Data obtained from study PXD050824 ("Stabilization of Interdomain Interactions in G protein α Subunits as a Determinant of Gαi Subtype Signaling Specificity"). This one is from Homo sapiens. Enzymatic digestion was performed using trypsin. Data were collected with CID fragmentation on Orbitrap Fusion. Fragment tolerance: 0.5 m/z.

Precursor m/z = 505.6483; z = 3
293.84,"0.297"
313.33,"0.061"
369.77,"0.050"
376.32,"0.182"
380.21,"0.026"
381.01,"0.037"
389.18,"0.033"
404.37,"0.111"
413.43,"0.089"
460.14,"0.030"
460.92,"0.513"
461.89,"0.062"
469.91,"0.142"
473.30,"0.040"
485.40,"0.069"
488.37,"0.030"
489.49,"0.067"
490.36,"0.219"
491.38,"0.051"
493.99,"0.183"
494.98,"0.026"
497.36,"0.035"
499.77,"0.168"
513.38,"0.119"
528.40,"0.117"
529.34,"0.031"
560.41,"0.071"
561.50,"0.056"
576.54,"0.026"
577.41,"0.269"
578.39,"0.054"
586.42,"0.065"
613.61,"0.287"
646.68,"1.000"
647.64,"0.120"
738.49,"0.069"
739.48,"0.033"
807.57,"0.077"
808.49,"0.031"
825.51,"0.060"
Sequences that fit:
  (tmt)-GAGLPLSLSNK(tmt) (prob. 0.99)
Molecular formula: C62[13C]8H121N15[15N]2O19
Precursor mass error: -0.2 ppm
Share of listed intensity explained: 52%
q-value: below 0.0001
Organism: Homo sapiens
Order not shown by the fragments: G1-L4
Peak labels: {"376.32": "y1", "490.36": "y2", "577.41": "y3", "389.18": "y5^2+", "528.40": "b4", "313.33": "b5^2+", "738.49": "b6", "369.77": "b6^2+", "825.51": "b7", "413.43": "b7^2+", "469.91": "b8^2+", "513.38": "b9^2+", "473.30": "y2-NH3", "560.41": "y3-NH3", "807.57": "b7-H2O", "404.37": "b7-H2O^2+", "460.92": "b8-H2O^2+", "499.77": "parent-H2O^3+", "491.38": "y2 M+1", "529.34": "b4 M+1", "578.39": "y3 M+1", "739.48": "b6 M+1", "808.49": "b7-H2O M+1"}